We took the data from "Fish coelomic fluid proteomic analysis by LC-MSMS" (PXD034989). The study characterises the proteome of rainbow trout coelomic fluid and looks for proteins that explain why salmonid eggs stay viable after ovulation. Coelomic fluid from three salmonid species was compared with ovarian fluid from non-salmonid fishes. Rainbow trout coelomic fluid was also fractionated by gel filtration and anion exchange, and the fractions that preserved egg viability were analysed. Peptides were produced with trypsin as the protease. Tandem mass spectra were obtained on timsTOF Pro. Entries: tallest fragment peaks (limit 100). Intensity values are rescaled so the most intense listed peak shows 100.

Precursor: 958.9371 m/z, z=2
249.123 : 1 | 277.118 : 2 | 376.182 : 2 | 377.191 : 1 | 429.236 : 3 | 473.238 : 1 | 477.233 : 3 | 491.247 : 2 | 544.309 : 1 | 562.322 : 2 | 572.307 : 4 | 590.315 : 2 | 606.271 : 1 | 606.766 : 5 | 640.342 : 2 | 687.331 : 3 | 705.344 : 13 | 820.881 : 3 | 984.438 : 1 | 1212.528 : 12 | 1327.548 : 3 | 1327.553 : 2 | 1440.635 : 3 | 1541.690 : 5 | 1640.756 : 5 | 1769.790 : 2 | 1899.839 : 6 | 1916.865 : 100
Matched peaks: [(640.342, "y5"), (984.438, "y8"), (1212.528, "y10"), (606.766, "y10²⁺"), (1327.553, "y11"), (1440.635, "y12"), (1541.690, "y13"), (1640.756, "y14"), (820.881, "y14²⁺"), (1769.790, "y15"), (277.118, "b2"), (376.182, "b3"), (477.233, "b4"), (590.315, "b5"), (705.344, "b6"), (572.307, "b5-H2O"), (687.331, "b6-H2O"), (249.123, "a2"), (562.322, "a5"), (1916.865, "p"), (429.236, "int VTLD")]
First choice: FEVTLDPMNDDHEVQK 99%
PTMs: none | Mass error: -1.3 ppm | Matched intensity: 92% | Backbone bonds with an ion: 8 of 15 | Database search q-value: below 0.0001 | Neutral mass: 1915.860 Da | Residues the ladder does not order: P7-M8, N9-D11, H12-K16